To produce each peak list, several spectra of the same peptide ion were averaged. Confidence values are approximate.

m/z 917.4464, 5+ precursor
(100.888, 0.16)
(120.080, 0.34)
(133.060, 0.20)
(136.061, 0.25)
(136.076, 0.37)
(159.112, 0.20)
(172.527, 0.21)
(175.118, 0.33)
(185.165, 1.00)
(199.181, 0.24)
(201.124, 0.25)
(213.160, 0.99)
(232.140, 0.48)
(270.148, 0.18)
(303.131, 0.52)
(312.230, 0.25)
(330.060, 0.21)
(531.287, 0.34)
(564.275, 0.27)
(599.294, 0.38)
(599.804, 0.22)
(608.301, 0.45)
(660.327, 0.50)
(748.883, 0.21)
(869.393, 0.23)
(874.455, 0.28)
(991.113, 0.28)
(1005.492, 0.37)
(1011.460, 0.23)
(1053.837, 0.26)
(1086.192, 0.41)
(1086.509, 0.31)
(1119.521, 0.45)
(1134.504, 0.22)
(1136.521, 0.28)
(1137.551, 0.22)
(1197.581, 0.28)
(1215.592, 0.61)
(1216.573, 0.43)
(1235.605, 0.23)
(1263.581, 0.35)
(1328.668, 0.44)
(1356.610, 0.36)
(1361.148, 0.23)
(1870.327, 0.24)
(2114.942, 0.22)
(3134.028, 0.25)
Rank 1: LIDYHVASGTSAIVSVGTTGESATLNHDEHADVVMMTLELADGR [about even, 60%]
Interpreted peaks: 185.165 (int. IV-CO) | 213.160 (int. IV) | 1215.592 (b12) | 660.327 (y6) | 232.140 (y2) | 608.301 (b12++) | 1119.521 (y10-NH3) | 1328.668 (b13) | 599.294 (b12-H2O++) | 136.076 (Y immonium) | 1005.492 (y9) | 531.287 (y5) | 175.118 (y1) | 1136.521 (y10) | 874.455 (y8) | 1197.581 (b12-H2O) | 199.181 (a2) | 1011.460 (y18-NH3++) | 1235.605 (y11) | 599.804 (b12-H2O++ M+1) | 748.883 (b15-H2O++)

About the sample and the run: Taxon: Escherichia coli. Fragmentation mode: HCD.